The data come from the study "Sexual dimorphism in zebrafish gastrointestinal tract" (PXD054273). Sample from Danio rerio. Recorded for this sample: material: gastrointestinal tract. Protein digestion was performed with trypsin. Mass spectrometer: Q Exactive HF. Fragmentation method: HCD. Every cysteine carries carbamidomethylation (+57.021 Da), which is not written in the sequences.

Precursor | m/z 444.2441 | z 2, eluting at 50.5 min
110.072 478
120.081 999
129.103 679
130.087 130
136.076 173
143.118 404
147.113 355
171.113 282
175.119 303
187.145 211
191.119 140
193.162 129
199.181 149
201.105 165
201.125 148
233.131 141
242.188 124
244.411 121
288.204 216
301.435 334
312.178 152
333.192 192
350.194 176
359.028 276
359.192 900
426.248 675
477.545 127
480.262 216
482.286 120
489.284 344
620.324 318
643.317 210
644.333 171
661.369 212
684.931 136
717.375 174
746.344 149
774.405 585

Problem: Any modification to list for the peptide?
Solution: None.

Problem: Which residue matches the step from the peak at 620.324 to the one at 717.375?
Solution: Here the gap is 97.051, a match for proline (P) with its residue mass of 97.053.

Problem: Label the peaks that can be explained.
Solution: {"y1-H2O": 129.103, "y1-NH3": 130.087, "a2": 143.118, "y1": 147.113, "b2": 171.113, "y2": 333.192, "y6^2": 359.192, "y4": 489.284, "y5": 620.324, "y6": 717.375, "y7": 774.405}

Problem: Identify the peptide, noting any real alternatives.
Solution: LGPMGVWK (prob. 0.99)

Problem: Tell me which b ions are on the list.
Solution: b2.

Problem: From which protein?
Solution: Solute carrier family 25 member 3 (slc25a3b, Q7ZV45), residues 300 to 307.

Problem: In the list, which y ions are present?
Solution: y1, y2, y4, y5, y6 and y7.